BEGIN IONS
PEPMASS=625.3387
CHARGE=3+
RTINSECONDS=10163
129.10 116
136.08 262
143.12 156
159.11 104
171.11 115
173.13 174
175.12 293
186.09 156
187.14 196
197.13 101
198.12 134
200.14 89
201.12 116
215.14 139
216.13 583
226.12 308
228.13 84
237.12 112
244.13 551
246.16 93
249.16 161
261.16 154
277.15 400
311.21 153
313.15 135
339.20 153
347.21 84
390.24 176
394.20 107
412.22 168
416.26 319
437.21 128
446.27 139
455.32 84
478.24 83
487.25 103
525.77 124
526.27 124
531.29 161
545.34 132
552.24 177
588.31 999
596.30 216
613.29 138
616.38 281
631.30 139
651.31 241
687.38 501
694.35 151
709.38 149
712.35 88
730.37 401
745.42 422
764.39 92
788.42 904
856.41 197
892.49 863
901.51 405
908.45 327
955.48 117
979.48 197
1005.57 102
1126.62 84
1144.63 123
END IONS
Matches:
1) [Carbamidomethyl]-SVSVSNVGSVLTVGDGIAR (toss-up)
Neutral mass: 1872.994 Da
Assigned peaks:
143.12: int. GI-CO
171.11: int. GI
173.13: int. TV-CO
175.12: y1
187.14: int. LT-CO
197.13: int. LT-H2O
201.12: int. TV
215.14: int. LT
216.13: a2
226.12: b2-H2O
244.13: b2
246.16: y2
313.15: b3-H2O
412.22: b4-H2O
416.26: y4
531.29: y5
588.31: y6
613.29: b6-H2O
631.30: b6
687.38: y7
730.37: b7
788.42: y8
856.41: b9-H2O
901.51: y9
955.48: b10-H2O
1126.62: y12-H2O
1144.63: y12

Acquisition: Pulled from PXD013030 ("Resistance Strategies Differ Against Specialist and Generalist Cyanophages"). Recorded for this sample: organism: Synechococcus; treatment: cyanophage infection. The digest was prepared with trypsin. Instrument: Q Exactive (fragmentation by HCD).